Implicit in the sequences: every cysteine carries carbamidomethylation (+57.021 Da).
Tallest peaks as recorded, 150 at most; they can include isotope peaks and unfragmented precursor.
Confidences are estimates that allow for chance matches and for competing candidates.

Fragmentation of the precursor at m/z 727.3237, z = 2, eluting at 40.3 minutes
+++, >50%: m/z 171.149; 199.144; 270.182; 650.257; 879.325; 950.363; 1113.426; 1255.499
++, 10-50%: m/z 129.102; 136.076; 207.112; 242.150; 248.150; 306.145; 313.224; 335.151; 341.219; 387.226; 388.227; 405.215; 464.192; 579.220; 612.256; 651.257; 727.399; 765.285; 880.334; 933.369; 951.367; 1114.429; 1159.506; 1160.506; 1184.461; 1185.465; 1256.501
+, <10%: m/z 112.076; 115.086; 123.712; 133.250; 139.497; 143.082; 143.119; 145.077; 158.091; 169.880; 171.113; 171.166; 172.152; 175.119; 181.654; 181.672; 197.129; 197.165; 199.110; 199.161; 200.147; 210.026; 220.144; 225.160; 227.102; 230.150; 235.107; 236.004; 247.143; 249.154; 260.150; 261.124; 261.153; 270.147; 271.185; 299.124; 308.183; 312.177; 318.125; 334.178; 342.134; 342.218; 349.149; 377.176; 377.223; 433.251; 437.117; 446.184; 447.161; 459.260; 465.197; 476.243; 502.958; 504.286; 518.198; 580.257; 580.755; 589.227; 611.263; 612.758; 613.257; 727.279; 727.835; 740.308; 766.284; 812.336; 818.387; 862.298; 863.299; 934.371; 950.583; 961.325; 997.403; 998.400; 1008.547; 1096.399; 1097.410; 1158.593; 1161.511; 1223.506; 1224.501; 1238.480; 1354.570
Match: VVAAYANDADECR
Confidence: confident, 99%
Monoisotopic mass: 1452.6303 Da | Precursor mass error: +1.7 ppm | Share of listed intensity explained: 75% | Source protein: Uncharacterized protein (Rv3489, I6YC91) | Residues: 27-39 | Species: Mycobacterium tuberculosis
Fragment annotation: 115.086 = int(AA-CO); 136.076 = immonium Y; 143.082 = int(AA); 143.119 = int(VA-CO); 158.091 = y1-NH3; 171.113 = int(VA); 171.149 = a2; 172.152 = a2 13C; 175.119 = y1; 199.144 = b2; 200.147 = b2 13C; 207.112 = int(AY-CO); 235.107 = int(AY); 242.150 = int(VAA); 270.182 = b3; 271.185 = b3 13C; 306.145 = int(AAY); 313.224 = a4; 318.125 = y2-NH3; 335.151 = y2; 341.219 = b4; 349.149 = int(YAN); 405.215 = int(VAAY); 446.184 = y3-H2O; 447.161 = y3-NH3; 464.192 = y3; 465.197 = y3 13C; 504.286 = b5; 579.220 = y4; 650.257 = y5; 651.257 = y5 13C; 765.285 = y6; 766.284 = y6 13C; 862.298 = y7-NH3; 863.299 = y7-NH3 13C; 879.325 = y7; 880.334 = y7 13C; 950.363 = y8; 951.367 = y8 13C; 1096.399 = y9-NH3; 1097.410 = y9-NH3 13C; 1113.426 = y9; 1114.429 = y9 13C; 1184.461 = y10; 1185.465 = y10 13C; 1238.480 = y11-NH3; 1255.499 = y11; 1256.501 = y11 13C; 1354.570 = y12

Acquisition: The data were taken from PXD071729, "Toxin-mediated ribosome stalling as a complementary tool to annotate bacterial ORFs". Organism: Mycobacterium tuberculosis H37Rv. Proteolytic enzyme: trypsin. Spectrometer: Orbitrap Eclipse.